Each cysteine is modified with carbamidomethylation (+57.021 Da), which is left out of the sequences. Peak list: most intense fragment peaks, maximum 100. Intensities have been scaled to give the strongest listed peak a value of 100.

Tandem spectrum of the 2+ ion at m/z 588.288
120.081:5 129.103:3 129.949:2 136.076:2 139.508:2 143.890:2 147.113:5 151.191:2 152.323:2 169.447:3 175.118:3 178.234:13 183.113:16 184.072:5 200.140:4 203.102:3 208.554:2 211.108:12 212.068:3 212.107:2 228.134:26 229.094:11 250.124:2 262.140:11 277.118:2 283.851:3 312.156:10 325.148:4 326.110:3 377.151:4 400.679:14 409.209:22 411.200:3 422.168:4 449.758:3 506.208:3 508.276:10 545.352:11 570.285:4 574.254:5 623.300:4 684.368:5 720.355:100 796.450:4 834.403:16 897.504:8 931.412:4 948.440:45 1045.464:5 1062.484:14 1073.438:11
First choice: LNNNPDVFDK
ID confidence: 99%
Other candidates: -
Elemental formula: C51H78N14O18
Share of listed intensity explained: 68%
Bond coverage: 9 of 9
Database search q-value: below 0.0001
Observed mass: 1174.561 Da
Residues the ladder does not order: none
Peak assignments: 120.081 is immonium F; 129.103 is y(1)-H2O+; 147.113 is y(1)+; 200.140 is a(2)+; 211.108 is b(2)-NH3+; 228.134 is b(2)+; 229.094 is int. NN; 262.140 is y(2)+; 312.156 is y(5)++; 325.148 is b(3)-NH3+; 409.209 is y(3)+; 508.276 is y(4)+; 574.254 is int. PDVFD; 623.300 is y(5)+; 720.355 is y(6)+; 834.403 is y(7)+; 931.412 is y(8)-NH3+; 948.440 is y(8)+; 1045.464 is y(9)-NH3+; 1062.484 is y(9)+

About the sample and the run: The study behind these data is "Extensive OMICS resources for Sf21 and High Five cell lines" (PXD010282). Species in the dataset: Spodoptera frugiperda and Trichoplusia ni. Conditions of this sample: strain: High Five; material: cells; extract: tryptic peptides, high pH reversed-phase prefractionated; method: MaxQuant Andromeda peak list, HCD FTMS. Protease for the digest: trypsin. Where isotope peaks gave a fragment's charge, it was converted to its singly charged m/z.